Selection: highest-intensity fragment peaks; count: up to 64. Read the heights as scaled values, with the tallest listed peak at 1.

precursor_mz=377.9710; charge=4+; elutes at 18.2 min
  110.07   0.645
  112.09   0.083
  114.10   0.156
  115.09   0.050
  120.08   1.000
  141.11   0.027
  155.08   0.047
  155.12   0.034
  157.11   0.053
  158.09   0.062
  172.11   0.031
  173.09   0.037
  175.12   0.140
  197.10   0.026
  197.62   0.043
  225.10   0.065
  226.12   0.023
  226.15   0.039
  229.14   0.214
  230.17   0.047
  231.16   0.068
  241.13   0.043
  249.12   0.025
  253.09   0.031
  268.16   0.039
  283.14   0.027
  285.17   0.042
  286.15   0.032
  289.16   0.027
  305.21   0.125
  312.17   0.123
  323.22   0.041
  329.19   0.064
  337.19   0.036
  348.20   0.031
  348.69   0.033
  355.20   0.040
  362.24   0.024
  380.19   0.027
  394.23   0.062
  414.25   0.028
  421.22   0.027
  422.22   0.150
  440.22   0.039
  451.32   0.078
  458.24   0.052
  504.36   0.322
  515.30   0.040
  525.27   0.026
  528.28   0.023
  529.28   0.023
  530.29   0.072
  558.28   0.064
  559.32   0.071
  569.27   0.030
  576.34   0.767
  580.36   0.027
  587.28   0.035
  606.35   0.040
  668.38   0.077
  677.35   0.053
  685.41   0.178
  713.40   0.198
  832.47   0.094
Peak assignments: immonium H = 110.07 | immonium R-17 = 112.09 | b4^2+ = 268.16 | b2 = 285.17 | intact tag = 305.21 | a3 = 394.23 | b3 = 422.22 | y1 = 451.32 | y2 = 580.36 | b5 = 606.35
Interpretation: RQHLAVSHEK(+304.21) - 0.70

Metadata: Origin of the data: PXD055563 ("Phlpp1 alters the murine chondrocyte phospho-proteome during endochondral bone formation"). Material from Mus musculus was analysed. The sample: material: chondrocytes; extract: total protein (unenriched); fraction: 03. Proteins were cut into peptides with trypsin. Instrument: Orbitrap Fusion Lumos.